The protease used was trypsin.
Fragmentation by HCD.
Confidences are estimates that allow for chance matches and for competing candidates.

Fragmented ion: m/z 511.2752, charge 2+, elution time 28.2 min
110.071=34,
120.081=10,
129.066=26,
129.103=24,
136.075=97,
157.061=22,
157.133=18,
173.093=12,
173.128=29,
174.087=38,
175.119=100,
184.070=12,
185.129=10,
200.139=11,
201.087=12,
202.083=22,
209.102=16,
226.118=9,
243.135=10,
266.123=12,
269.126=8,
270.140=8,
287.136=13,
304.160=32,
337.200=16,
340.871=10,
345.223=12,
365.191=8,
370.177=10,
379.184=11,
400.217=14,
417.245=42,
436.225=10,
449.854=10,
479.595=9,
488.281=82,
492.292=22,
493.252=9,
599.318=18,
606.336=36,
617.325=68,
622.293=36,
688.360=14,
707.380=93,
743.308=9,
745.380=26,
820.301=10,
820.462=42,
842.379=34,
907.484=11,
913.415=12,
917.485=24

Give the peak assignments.
  175.119 y1
  345.223 y3
  492.292 y4
  606.336 y5
  707.380 y6
  820.462 y7
  907.484 y8
  202.083 b2
  184.070 b2-H2O
  174.087 a2
  120.081 Imm-F

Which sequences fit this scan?
NSLTNFAVR
Match confidence: secure
Next best: none

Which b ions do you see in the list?
b2.

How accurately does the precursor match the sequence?
Since the calculated m/z is 511.2749, the error works out to +0.6 ppm.